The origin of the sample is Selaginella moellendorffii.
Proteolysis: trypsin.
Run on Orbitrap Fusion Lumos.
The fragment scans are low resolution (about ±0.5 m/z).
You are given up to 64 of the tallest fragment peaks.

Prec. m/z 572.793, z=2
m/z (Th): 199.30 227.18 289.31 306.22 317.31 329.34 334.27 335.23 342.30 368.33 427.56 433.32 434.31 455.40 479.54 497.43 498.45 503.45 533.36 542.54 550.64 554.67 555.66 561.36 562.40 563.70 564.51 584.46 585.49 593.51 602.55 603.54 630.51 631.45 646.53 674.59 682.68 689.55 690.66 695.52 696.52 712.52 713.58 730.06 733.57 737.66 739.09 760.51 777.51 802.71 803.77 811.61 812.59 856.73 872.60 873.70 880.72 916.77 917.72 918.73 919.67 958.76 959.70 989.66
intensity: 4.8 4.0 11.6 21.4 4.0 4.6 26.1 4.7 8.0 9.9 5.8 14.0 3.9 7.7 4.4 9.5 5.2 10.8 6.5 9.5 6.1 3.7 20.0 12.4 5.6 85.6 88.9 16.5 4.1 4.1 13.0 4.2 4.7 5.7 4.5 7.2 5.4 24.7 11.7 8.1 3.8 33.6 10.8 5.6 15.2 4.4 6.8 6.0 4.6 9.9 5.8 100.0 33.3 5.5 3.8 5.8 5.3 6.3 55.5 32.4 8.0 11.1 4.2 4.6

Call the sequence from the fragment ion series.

For precursor m/z 572.793 and charge 2+: neutral mass 1143.571 Da.

y series, C-terminal residue first, counted from water plus a proton (19.018):
y 368.33: +349.31 = possibly W + Y (order not shown)
y 497.43: +129.10 = E
y 584.46: +87.03 = S
y 712.52: +128.06 = K/Q
y 811.61: +99.09 = V
y 958.76: +147.15 = F
From the final y ion to the full peptide (MH+): 185.82 = W

Here is the b series, read from the N-terminus and starting from a proton (1.007):
b2 334.27: +333.26 = possibly F + W, or M(+15.99) + W (order not shown)
b3 433.32: +99.05 = V
b4 561.36: +128.04 = K/Q
b6 777.51: +216.15 = possibly C + L/I, or D + T, or E + S (order not shown)
b8 989.66: +212.15 = possibly D + P, or L/I + V (order not shown)
MH+ less water exceeds the last b ion by 136.91, corresponding to H

Putting the steps together: WFV(K/Q)SE<212.15>H. This is not a full sequence.

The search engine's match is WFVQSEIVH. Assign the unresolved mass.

212.15 = IV (calculated 212.152)
The peptide's calculated mass is 1143.571 Da.

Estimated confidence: near certain
Marked peaks: {"y(3) +IVH": 368.33, "y(4) +E": 497.43, "y(5) +S": 584.46, "y(6) +Q": 712.52, "y(7) +V": 811.61, "y(8) +F": 958.76, "b(2) +WF": 334.27, "b(3) +V": 433.32, "b(4) +Q": 561.36, "b(6) +SE": 777.51, "b(8) +IV": 989.66, "y(6)-17": 695.52, "b(5)-18": 630.51, "b(5)-17": 631.45, "b(6)-17": 760.51, "b(7)-18": 872.60, "a(2)": 306.22, "precursor-18(2+)": 563.70, "b(3) iso1": 434.31, "b(4) iso1": 562.40, "y(5) iso1": 585.49, "y(6)-17 iso1": 696.52, "y(6) iso1": 713.58, "y(7) iso1": 812.59, "y(8) iso1": 959.70}